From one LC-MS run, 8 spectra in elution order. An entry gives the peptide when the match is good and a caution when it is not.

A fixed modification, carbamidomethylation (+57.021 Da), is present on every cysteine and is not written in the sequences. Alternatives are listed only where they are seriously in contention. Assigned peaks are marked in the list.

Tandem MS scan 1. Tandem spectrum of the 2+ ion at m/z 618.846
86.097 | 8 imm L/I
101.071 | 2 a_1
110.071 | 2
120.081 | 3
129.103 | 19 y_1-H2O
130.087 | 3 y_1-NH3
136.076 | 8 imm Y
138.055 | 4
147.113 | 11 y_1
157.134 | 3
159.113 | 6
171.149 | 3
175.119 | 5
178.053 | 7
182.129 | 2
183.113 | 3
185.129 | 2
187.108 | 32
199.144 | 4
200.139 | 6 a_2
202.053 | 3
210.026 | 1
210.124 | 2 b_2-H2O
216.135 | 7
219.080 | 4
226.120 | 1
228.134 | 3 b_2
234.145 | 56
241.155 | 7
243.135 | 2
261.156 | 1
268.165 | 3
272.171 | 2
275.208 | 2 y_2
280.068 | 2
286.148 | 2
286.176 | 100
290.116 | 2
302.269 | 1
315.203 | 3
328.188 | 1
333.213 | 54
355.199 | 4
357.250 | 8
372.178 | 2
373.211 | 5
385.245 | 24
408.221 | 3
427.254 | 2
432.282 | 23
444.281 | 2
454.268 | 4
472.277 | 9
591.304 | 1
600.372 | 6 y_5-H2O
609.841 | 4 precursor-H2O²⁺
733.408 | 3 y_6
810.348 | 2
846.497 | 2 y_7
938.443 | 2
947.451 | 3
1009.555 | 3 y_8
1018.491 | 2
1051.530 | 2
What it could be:
* QVYLDTEIKK, probability 90%

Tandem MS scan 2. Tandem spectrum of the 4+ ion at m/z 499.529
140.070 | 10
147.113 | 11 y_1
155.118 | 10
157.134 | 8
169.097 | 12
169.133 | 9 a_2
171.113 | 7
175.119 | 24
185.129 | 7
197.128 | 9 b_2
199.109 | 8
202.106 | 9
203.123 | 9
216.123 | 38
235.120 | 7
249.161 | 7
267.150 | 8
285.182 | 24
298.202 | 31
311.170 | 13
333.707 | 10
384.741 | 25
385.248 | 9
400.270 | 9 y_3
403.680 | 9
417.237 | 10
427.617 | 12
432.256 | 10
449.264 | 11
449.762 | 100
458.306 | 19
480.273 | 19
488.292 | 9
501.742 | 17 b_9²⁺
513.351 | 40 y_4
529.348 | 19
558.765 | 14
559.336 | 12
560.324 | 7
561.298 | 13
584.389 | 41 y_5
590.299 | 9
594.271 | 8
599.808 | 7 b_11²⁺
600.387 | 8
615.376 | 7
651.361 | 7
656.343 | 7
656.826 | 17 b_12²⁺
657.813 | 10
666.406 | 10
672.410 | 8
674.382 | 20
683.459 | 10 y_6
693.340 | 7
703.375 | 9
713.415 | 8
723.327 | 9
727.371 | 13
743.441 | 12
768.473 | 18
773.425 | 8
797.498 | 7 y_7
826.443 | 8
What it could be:
* VPHFDAHPTPVNVAIRPK, probability 90%

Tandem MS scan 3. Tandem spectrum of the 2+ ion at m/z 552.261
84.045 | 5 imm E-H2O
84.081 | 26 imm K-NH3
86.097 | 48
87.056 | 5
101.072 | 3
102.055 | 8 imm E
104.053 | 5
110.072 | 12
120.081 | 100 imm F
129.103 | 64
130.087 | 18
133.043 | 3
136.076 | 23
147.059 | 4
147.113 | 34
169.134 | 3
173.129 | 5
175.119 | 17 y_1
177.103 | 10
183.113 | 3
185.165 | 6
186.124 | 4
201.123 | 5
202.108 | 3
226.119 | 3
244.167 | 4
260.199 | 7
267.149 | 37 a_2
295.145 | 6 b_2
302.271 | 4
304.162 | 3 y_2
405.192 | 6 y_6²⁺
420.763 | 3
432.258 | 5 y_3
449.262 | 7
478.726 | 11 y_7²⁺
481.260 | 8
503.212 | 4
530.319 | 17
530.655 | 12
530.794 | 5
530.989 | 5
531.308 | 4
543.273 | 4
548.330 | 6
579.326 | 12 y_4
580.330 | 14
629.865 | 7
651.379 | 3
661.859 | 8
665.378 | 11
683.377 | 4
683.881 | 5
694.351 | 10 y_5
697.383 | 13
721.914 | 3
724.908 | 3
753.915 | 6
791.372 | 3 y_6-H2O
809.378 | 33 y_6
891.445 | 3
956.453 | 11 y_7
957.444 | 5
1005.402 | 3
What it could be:
* FFDDFKER, probability 99%

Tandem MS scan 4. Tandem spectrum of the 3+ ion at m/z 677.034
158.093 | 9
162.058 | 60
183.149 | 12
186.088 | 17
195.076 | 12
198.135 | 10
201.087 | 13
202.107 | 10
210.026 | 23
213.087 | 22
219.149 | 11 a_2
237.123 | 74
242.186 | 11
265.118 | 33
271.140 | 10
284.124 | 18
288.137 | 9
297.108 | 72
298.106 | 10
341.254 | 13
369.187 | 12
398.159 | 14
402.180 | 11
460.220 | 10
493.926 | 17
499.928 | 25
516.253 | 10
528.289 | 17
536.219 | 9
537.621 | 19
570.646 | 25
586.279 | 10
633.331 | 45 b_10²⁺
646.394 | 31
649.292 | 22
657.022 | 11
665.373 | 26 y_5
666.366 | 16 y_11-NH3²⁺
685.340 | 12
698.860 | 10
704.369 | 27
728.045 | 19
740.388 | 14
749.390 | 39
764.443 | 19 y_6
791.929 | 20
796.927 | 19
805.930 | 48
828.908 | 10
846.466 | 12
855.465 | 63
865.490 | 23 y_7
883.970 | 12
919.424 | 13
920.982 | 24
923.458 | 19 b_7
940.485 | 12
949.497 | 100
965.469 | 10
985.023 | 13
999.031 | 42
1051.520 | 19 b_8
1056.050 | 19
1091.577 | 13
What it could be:
* VFYRDIEQLTVYARQK, probability 90%

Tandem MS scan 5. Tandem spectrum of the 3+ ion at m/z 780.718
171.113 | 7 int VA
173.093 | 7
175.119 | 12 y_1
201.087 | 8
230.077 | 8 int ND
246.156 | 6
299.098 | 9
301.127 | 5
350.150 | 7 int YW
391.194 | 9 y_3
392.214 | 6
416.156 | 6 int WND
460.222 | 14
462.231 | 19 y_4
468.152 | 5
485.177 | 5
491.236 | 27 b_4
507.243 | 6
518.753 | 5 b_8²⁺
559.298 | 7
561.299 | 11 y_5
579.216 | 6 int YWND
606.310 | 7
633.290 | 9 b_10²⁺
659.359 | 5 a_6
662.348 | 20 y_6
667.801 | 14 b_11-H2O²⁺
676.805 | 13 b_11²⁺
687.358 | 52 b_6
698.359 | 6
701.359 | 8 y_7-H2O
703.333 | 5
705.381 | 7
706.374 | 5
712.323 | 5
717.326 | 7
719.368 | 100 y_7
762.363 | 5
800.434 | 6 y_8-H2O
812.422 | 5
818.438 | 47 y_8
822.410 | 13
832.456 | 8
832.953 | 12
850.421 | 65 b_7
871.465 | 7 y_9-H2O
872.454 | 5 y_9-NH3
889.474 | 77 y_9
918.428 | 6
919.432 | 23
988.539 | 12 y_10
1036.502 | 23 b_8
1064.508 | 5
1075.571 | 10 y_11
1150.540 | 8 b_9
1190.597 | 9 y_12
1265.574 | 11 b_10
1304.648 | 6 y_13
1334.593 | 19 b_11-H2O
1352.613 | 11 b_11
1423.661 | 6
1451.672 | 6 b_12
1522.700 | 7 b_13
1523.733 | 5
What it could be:
* RGYNPVYWNDSVAVGTVASER, probability 99%
Another precursor seems to contribute: EALMTTVHAMTATQM(+15.99)VVDGTSK/3 at m/z 780.04, with b_2 201.087; y_4 392.214; y_5 507.243; y_6 606.310; y_7 705.381

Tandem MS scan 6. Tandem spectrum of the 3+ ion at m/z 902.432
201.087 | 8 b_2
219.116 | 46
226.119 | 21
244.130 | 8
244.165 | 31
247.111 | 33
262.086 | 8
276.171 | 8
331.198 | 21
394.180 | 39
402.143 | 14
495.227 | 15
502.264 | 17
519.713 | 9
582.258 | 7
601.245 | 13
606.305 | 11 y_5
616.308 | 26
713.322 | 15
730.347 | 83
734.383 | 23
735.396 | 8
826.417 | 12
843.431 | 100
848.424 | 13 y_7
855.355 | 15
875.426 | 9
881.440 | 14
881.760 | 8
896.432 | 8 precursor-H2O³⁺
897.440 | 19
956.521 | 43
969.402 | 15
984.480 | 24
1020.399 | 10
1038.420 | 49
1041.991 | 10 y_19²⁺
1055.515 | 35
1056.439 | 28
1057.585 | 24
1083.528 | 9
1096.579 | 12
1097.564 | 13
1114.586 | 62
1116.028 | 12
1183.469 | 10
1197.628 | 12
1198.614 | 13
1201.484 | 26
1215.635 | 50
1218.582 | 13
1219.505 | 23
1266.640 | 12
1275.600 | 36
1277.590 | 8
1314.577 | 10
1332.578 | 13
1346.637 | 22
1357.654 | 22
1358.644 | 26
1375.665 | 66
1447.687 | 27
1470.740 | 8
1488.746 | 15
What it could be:
* EAFKFFDQDGSGAIDTKELGNIM(+15.99)R, probability 60%
Another precursor seems to contribute: M(+15.99)VFTSSADGGSYICTGTLLNNGNSPK/3 at m/z 903.08, with y_2 244.165; b_2 247.111; y_3 331.198; b_3 394.180; b_4 495.227; y_5 502.264; b_5 582.258; y_6 616.308; y_7 730.347; y_8 843.431; b_8 855.355; y_9 956.521; b_10 969.402; y_11 1114.586; y_12 1215.635; b_13 1332.578; y_13 1375.665; y_14 1488.746

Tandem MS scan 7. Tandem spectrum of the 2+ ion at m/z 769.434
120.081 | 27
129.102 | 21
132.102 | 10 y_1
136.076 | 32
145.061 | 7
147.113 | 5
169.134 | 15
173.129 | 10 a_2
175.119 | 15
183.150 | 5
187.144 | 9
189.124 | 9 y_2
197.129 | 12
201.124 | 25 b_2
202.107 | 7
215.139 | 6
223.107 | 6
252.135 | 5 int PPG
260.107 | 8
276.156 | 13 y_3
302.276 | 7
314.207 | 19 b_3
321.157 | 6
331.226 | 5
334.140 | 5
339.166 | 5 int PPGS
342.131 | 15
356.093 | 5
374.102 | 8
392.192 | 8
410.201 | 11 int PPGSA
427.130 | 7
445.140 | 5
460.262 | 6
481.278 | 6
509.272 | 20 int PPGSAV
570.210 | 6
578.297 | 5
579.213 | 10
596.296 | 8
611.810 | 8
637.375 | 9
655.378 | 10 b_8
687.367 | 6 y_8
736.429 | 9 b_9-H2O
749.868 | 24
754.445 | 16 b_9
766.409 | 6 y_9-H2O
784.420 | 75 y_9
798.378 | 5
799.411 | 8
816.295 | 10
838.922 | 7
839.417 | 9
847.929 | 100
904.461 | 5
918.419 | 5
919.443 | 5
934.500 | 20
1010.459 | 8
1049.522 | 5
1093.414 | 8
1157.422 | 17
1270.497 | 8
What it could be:
* TVLLGGGGVPPGSAVSGL, probability 90%

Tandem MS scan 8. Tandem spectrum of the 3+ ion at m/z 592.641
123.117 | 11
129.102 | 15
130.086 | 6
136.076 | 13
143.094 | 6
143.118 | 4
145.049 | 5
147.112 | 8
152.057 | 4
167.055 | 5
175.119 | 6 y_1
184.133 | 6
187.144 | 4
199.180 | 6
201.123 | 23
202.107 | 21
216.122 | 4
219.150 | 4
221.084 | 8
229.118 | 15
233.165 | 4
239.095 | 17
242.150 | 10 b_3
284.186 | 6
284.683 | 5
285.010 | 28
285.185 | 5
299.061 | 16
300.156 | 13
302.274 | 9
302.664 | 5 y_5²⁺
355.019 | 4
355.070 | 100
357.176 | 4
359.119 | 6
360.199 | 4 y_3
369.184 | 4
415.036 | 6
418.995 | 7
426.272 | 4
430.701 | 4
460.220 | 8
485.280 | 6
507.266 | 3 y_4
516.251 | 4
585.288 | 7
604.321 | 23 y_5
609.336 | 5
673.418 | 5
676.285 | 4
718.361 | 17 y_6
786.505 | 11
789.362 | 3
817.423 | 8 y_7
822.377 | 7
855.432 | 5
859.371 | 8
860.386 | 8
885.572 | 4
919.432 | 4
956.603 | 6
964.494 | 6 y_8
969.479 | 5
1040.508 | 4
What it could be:
* GAIVDDQLFVNPFQGR, probability 90%

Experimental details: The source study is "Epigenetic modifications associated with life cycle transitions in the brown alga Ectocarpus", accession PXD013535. The sample was obtained from Ectocarpus siliculosus. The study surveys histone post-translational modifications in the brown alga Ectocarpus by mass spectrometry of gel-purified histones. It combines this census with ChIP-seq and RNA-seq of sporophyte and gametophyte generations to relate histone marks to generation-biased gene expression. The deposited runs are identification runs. Experimental condition: strain: Ec32; material: histones from isolated nuclei; extract: acid-extracted histones, SDS-PAGE gel band, protease digest. The digestion used trypsin. MS instrument: Q Exactive HF-X | fragmentation: HCD.